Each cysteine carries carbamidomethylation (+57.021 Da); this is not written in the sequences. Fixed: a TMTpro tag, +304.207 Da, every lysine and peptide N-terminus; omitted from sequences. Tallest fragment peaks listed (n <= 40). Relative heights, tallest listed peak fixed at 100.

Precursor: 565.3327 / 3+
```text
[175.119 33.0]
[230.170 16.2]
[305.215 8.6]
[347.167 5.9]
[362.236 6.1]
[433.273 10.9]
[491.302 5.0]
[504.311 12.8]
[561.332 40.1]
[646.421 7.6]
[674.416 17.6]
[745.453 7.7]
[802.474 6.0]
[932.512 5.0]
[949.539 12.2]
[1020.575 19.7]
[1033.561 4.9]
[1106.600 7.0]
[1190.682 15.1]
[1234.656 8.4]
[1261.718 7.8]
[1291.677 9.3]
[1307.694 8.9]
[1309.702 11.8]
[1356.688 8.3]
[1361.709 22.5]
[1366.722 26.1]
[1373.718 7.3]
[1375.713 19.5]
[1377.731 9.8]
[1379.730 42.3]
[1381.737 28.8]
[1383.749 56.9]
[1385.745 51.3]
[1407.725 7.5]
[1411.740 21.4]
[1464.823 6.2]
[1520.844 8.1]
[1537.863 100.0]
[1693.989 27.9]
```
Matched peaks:
175.119 y(1) +R
347.167 y(3) +GD
949.539 y(6) +GP[+15.9949]K
1020.575 y(7) +A
1190.682 y(9) +GI
1261.718 y(10) +A
362.236 b(1) +G
433.273 b(2) +A
504.311 b(3) +A
561.332 b(4) +G
674.416 b(5) +I
745.453 b(6) +A
802.474 b(7) +G
932.512 y(6)-NH3
646.421 a(5)
1693.989 precursor
305.215 intact tag
Hits:
1. GAAGIAGP[+15.9949]KGDR	90%
PTMs: oxidation on P8; Error: -0.3 ppm; Cleavages seen: 9 of 11; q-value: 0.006; From protein: Collagen alpha-1(II) chain (Col2a1, P28481); Neutral mass: 1692.976 Da; Order taken from the database: P8-K9, G10-D11

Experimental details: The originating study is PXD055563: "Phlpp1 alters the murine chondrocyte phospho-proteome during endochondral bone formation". Sample organism: Mus musculus. Sample conditions: material: chondrocytes; extract: total protein (unenriched); fraction: 07. The peptides come from proteins digested with trypsin. MS used: Orbitrap Fusion Lumos.